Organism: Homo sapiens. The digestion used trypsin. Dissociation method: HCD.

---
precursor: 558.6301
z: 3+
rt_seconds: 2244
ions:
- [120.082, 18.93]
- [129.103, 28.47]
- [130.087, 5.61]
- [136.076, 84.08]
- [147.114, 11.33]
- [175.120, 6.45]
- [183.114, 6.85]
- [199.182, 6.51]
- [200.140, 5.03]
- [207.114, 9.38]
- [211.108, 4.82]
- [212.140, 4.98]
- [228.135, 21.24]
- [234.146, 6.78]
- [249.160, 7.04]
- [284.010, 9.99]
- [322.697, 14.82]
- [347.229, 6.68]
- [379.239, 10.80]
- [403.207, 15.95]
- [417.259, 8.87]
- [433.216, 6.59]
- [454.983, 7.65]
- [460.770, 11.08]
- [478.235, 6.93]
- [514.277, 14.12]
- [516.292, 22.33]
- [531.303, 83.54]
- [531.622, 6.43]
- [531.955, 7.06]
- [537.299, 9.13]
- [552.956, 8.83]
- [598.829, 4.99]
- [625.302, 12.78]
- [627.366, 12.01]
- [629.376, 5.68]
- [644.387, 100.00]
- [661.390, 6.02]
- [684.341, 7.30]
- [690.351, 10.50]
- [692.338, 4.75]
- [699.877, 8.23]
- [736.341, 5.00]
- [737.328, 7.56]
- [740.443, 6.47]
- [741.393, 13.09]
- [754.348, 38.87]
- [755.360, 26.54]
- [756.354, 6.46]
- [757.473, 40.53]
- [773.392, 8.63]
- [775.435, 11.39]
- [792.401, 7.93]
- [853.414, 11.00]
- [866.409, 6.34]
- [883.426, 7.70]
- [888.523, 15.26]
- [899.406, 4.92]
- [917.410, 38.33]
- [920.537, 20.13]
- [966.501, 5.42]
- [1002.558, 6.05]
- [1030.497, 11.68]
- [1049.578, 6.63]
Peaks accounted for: y5 (644.387) | immonium Y (136.076) | y4 (531.303) | y6 (757.473) | b6 (754.348) | b7 (917.410) | y1-H2O (129.103) | y8-H2O^2+ (516.292) | internal IN (228.135) | y7 (920.537) | immonium F (120.082) | y5^2+ (322.697) | y4-NH3 (514.277) | y12-CH4SO^2+ (741.393) | b5 (625.302) | y5-NH3 (627.366) | b8 (1030.497) | y1 (147.114) | y7^2+ (460.770) | b7-CH4SO (853.414) | y6^2+ (379.239) | b6-CH4SO (690.351) | parent-CH4SO^3+ (537.299) | y3 (417.259) | parent-NH3^3+ (552.956) | y12^2+ (773.392) | y11^2+ (699.877) | b6-NH3 (737.328) | b4 (478.235) | y8 (1049.578) | y6-NH3 (740.443) | y1-NH3 (130.087) | b8-CH4SO (966.501) | internal IN-CO (200.140) | b6-H2O (736.341) | y9^2+ (598.829) | b2-CH4SO (212.140) | b7-H2O (899.406)
Best match: KM[+15.9949]TTFEYLINNRK
ID confidence: 99%
PTMs: oxidation on M2
Molecular formula: C74H120N20O22S
Calculated monoisotopic mass: 1672.8607 Da
Bonds covered: 10 of 12
Species: Homo sapiens
Order taken from the database: N11-R12